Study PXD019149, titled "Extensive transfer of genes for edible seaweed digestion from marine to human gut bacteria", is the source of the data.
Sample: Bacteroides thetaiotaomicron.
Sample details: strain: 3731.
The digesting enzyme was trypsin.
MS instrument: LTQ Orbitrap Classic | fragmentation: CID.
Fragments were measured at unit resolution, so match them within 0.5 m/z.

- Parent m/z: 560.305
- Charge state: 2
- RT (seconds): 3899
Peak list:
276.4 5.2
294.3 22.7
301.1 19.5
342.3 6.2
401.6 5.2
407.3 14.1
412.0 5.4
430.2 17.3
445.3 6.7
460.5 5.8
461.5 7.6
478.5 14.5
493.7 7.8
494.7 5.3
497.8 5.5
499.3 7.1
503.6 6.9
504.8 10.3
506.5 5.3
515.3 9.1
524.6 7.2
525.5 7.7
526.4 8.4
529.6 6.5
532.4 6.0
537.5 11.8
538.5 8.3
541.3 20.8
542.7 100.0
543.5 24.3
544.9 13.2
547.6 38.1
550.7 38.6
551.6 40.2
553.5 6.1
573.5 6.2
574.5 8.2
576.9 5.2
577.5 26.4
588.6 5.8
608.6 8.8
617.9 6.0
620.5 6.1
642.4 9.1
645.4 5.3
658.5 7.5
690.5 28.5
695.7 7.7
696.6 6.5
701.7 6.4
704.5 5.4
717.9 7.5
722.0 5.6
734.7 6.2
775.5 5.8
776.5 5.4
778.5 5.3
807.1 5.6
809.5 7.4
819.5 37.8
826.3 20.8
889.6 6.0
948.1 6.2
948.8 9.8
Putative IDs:
1. NGEEIVALFK (prob. 99%)
PTMs: none | Chemical formula: C51H82N12O16 | Bonds covered: 7 of 9 | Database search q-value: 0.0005 | Source protein: Response regulator (barA_2, A0A0N7I9N5) | Residues the ladder does not order: N1-G2, F9-K10
Peak labels: 294.3 (y2+), 407.3 (y3+), 478.5 (y4+), 577.5 (y5+), 690.5 (y6+), 819.5 (y7+), 948.8 (y8+), 301.1 (b3+), 430.2 (b4+), 642.4 (b6+), 826.3 (b8+), 526.4 (b5-NH3+), 809.5 (b8-NH3+), 515.3 (a5+), 551.6 (precursor-H2O++)